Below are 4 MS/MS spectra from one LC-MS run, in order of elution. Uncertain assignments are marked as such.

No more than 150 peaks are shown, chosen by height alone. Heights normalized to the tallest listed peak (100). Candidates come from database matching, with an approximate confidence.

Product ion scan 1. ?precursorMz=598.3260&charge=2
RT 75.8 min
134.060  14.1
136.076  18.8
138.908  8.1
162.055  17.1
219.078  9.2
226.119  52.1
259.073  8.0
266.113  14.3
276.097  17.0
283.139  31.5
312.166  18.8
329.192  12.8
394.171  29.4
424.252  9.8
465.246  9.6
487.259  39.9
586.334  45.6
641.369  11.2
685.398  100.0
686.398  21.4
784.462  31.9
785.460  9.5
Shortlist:
  EGPQVVVGTPGR (0.90)
Calculated monoisotopic mass: 1194.6357 Da
Identified fragments:
- 685.398: y7
- 226.119: int. PQ
- 586.334: y6
- 487.259: y5
- 784.462: y8
- 283.139: int. GPQ
- 394.171: b4-18
- 686.398: y7 M+1
- 312.166: y3-17
- 266.113: b3-18
- 329.192: y3
- 424.252: int. PQVV
- 785.460: y8 M+1

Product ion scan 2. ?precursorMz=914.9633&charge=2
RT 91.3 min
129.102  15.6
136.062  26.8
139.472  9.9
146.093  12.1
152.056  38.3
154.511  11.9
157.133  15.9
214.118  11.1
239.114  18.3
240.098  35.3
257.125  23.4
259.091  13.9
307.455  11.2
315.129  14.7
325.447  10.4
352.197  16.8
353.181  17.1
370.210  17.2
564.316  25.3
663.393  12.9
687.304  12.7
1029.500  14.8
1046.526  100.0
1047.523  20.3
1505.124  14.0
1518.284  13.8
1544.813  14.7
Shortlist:
  QQLQEGVPGDNVGFNVK (0.90)
Calculated monoisotopic mass: 1827.9115 Da
Identified fragments:
- 1046.526: y10
- 240.098: b2-17
- 564.316: y5
- 257.125: b2
- 1047.523: y10 M+1
- 239.114: b2-18
- 370.210: b3
- 353.181: b3-17
- 352.197: b3-18
- 129.102: y1-18
- 1029.500: y10-17
- 315.129: int. QEG
- 663.393: y6
- 214.118: int. NV

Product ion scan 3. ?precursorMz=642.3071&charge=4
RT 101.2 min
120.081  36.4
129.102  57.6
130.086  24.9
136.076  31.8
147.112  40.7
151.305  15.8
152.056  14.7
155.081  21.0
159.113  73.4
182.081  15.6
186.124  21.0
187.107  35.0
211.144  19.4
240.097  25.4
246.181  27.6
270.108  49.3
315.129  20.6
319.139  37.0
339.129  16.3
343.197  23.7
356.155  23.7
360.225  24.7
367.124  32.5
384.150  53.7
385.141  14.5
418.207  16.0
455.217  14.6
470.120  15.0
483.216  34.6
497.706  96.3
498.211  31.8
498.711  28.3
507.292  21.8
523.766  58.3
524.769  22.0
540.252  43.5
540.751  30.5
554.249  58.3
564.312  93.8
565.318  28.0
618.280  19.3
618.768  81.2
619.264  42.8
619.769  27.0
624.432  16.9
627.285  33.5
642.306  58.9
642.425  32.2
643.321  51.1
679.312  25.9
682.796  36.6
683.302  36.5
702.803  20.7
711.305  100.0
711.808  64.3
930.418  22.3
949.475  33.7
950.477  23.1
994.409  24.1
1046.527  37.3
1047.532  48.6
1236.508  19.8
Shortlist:
  SVEM(+15.99)HHQ(+0.98)QLQEGVPGDNVGFNVK (0.55)
  SVEM(+15.99)HHQQ(+0.98)LQEGVPGDNVGFNVK (0.40)
Positional isomers that this scan does not fully resolve.
Identified fragments (best match):
- 711.305: b12^2
- 497.706: b8^2
- 564.312: y5
- 159.113: a2
- 711.808: b12^2 M+1
- 642.306: parent^4
- 523.766: y10^2
- 554.249: b9^2
- 129.102: y1-18
- 384.150: int. PGDN
- 270.108: int. PGD
- 1047.532: y10 M+1
- 147.112: y1
- 1046.527: y10
- 319.139: int. GFN
- 682.796: b11^2
- 683.302: b11^2 M+1
- 120.081: immonium F
- 187.107: b2
- 949.475: y9
- 498.211: b8^2 M+1
- 498.711: b8^2 M+2
- 565.318: y5 M+1
- 246.181: y2
- 130.086: y1-17
- 360.225: y3
- 994.409: b8
- 343.197: y3-17
- 950.477: y9 M+1
- 507.292: y4
- 155.081: int. PG
- 702.803: b12-17^2
- 315.129: int. QEG
- 618.280: b10^2
- 418.207: int. NVGF

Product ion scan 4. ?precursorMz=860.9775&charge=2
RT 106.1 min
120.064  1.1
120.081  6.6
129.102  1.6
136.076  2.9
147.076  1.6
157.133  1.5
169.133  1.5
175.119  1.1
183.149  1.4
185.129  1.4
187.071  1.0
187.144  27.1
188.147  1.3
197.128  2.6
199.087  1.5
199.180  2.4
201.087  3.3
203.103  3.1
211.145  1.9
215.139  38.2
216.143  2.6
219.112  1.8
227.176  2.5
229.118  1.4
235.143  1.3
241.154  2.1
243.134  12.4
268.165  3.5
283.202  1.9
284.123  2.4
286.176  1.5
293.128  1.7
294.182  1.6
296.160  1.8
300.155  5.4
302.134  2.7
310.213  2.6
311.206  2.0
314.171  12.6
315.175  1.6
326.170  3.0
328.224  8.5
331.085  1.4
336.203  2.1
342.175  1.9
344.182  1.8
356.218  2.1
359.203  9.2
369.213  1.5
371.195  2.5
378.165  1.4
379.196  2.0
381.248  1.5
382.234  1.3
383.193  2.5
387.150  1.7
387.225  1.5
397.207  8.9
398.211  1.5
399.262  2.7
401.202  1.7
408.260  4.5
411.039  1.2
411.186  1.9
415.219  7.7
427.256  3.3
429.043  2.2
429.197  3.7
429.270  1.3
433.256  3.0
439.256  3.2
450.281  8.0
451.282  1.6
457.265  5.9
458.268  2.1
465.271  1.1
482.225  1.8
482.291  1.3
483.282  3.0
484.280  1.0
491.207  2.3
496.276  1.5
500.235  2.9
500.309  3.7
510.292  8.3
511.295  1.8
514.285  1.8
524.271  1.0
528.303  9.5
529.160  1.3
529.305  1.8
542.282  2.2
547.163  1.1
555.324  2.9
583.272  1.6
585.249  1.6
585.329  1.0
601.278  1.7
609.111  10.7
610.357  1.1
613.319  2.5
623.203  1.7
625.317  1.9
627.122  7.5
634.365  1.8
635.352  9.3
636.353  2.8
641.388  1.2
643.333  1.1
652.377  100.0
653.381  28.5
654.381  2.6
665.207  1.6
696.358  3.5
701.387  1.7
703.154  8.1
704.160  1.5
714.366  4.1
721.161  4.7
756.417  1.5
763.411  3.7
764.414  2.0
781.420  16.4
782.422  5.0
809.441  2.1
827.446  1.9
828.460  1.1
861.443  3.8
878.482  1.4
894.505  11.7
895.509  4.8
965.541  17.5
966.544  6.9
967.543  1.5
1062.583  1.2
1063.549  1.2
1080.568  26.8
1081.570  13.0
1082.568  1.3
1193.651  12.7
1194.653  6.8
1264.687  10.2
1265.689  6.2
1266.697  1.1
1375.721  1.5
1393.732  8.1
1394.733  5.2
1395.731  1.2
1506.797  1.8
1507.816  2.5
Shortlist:
  TLIEAIDAIEPPVRPS (0.50)
  TLLEAIDAIEPPVRPS (0.50)
The sequence fits with Ile and with Leu.
Identified fragments (best match):
- 652.377: y6
- 215.139: b2
- 653.381: y6 M+1
- 187.144: a2
- 1080.568: y10
- 965.541: y9
- 781.420: y7
- 1081.570: y10 M+1
- 1193.651: y11
- 314.171: int. IEA
- 243.134: int. IE
- 894.505: y8
- 1264.687: y12
- 528.303: b5
- 635.352: y6-17
- 359.203: y3
- 328.224: b3
- 510.292: b5-18
- 1393.732: y13
- 450.281: int. PPVR
- 966.544: y9 M+1
- 1194.653: y11 M+1
- 1265.689: y12 M+1
- 457.265: b4
- 300.155: int. AID
- 1394.733: y13 M+1
- 782.422: y7 M+1
- 895.509: y8 M+1
- 500.309: a5
- 429.197: int. EAID
- 763.411: y7-18
- 427.256: int. LIEA
- 201.087: int. EA
- 439.256: b4-18
- 203.103: y2
- 555.324: y5
- 636.353: y6-17 M+1
- 216.143: b2 M+1
- 654.381: y6 M+2
- 310.213: b3-18
- 197.128: b2-18
- 371.195: int. AIDA
- 227.176: int. LI
- 199.180: int. LI-28
- 356.218: int. LIE
- 458.268: b4 M+1
- 809.441: b8-18
- 764.414: y7-18 M+1
- 342.175: y3-17
- 827.446: b8
- 634.365: y6-18
- 511.295: b5-18 M+1
- 529.305: b5 M+1
- 296.160: int. IEA-18
- 451.282: int. PPVR M+1
- 315.175: int. IEA M+1
- 294.182: int. PPV
- 157.133: int. AI-28
- 1375.721: y13-18
- 967.543: y9 M+2
- 756.417: b7
- 229.118: int. ID
- 185.129: int. AI
- 429.270: a4
- 1082.568: y10 M+2
- 188.147: a2 M+1
- 1395.731: y13 M+2
- 1063.549: y10-17
- 641.388: b6
- 1266.697: y12 M+2
- 187.071: int. DA

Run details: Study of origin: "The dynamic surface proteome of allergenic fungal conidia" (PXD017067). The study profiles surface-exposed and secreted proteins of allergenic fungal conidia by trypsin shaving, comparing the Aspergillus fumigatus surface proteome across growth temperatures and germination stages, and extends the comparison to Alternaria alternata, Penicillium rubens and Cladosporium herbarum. Digestion: trypsin. Analysis was carried out on Q Exactive.